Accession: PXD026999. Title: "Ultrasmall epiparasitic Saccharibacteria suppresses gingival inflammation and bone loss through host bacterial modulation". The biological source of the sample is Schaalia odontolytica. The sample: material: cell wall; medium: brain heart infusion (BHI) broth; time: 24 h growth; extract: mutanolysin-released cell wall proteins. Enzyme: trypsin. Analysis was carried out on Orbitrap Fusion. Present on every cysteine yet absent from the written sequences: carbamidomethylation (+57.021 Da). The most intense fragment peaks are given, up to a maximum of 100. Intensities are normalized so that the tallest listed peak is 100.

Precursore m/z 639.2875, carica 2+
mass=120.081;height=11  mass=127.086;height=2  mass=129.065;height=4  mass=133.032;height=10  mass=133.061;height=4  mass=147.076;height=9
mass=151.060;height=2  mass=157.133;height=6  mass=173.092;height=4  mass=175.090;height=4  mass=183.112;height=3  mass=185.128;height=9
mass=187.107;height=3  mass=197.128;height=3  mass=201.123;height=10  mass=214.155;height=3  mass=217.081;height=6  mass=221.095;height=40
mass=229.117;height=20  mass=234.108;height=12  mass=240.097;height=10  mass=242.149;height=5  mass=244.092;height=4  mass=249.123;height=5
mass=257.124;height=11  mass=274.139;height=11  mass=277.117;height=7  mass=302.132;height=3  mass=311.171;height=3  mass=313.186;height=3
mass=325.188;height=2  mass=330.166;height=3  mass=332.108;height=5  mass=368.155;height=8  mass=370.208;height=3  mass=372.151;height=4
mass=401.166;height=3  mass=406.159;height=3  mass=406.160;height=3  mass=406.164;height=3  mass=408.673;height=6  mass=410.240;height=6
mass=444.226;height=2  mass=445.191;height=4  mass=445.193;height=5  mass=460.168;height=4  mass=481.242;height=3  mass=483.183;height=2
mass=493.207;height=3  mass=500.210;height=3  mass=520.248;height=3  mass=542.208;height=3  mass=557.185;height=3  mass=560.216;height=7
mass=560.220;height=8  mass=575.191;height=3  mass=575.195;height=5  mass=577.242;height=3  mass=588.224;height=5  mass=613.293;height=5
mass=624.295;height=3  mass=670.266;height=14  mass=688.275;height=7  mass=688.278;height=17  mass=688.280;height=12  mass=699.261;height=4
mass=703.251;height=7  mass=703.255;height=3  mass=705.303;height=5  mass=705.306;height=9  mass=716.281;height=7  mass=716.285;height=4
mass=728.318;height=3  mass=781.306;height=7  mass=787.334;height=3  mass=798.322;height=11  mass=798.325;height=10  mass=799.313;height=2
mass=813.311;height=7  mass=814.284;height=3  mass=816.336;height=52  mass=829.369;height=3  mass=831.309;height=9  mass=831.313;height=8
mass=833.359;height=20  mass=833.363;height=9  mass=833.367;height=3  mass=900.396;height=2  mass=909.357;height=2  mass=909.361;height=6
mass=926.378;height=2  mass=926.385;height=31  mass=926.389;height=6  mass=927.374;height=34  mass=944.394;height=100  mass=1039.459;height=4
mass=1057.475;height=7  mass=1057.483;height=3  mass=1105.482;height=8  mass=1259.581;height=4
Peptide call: IDTDDQQQLAM
ID confidence: 0.99
Could also be: none in contention
Modified residues: none; Molecular formula: C51H84N14O22S; Monoisotopic mass: 1276.5605 Da; Intensity explained: 53%; Backbone bonds with an ion: 8 of 10; Neutral mass: 1276.560 Da; Specificity: one end was not made by the enzyme; Stretches of unproven order: I1-D2, A10-M11
Assigned peaks:
157.133 int(LA-CO)
185.128 int(LA)
201.123 a_2
214.155 int(QL-CO)
217.081 int(DT)
221.095 y_2
229.117 b_2
242.149 int(QL)
244.092 int(DQ)
257.124 int(QQ)
313.186 int(QLA)
330.166 b_3
332.108 int(DTD)
370.208 int(QQL)
372.151 int(DQQ)
444.226 y_4-H2O
445.193 b_4
460.168 int(TDDQ)
500.210 int(DQQQ)
542.208 b_5-H2O
560.220 b_5
670.266 b_6-H2O
688.278 b_6
798.325 b_7-H2O
799.313 b_7-NH3
816.336 b_7
926.385 b_8-H2O
927.374 b_8-NH3
944.394 b_8
1039.459 b_9-H2O
1057.483 b_9